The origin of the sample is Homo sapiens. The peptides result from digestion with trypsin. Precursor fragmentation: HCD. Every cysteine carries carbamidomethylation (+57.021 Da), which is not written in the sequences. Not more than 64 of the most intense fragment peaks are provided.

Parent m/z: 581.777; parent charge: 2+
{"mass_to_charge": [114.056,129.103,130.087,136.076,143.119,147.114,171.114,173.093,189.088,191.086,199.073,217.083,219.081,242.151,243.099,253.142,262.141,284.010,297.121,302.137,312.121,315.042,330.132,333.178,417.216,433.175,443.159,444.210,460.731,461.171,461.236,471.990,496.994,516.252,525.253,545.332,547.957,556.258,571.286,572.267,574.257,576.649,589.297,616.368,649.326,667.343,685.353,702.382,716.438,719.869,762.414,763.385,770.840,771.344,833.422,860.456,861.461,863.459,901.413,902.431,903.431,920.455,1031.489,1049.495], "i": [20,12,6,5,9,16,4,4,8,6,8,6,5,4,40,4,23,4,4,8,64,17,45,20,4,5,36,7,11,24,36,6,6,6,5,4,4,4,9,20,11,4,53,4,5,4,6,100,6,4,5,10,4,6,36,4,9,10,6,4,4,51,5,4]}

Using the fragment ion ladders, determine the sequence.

Precursor at m/z 581.777 and 2+, hence neutral mass 1161.539 Da.

y-ion series, C-terminus onward, starting at 19.018 (water plus a proton):
y1 147.114: +128.096 = K
y2 262.141: +115.027 = D
y3 333.178: +71.037 = A
y4 461.236: +128.058 = Q
y5 589.297: +128.061 = Q
y6 702.382: +113.085 = L/I
y7 833.422: +131.040 = M
y8 920.455: +87.033 = S
y9 1049.495: +129.040 = E
The gap from the last y ion to the whole peptide (MH+) is 113.05, which corresponds to A with the terminal +42.01

With a proton (1.007) as the starting point, the b ladder from the N-terminus reads:
b1 114.056: +113.049 = A with the terminal +42.01
b2 243.099: +129.043 = E
b3 330.132: +87.033 = S
b4 461.171: +131.039 = M
b5 574.257: +113.086 = L/I
b(n) 901.413: +327.156 = a gap of unknown composition
Subtracting water and the last b ion from MH+: 243.12 = a gap that could be D + K, or R + S

Peptide: [Acetyl]-AESMLQQADK | calculated mass: 1161.534 Da. The masses do not tell L from I, so that choice is not read from the ladders.

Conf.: very strong
Marked peaks: y6 702.38, b3-18 312.12, y5 589.30, y8 920.46, b3 330.13, b2 243.10, y4 461.24, b4-18 443.16, y7 833.42, b4 461.17, y2 262.14, y5-17 572.27, y3 333.18, b1 114.06, y1 147.11, y1-18 129.10, b5 574.26, y8^2 460.73, y5-18 571.29, ES-18 internal 199.07, ES-28 internal 189.09, a3 302.14, y4-17 444.21, ES internal 217.08, y6-17 685.35, y9-18^2 516.25, SM-28 internal 191.09, y1-17 130.09, b8 901.41, y9-18 1031.49, y9^2 525.25, SM internal 219.08, a4 433.18, y8-17 903.43, y9 1049.50, y7^2 417.22, LQ internal 242.15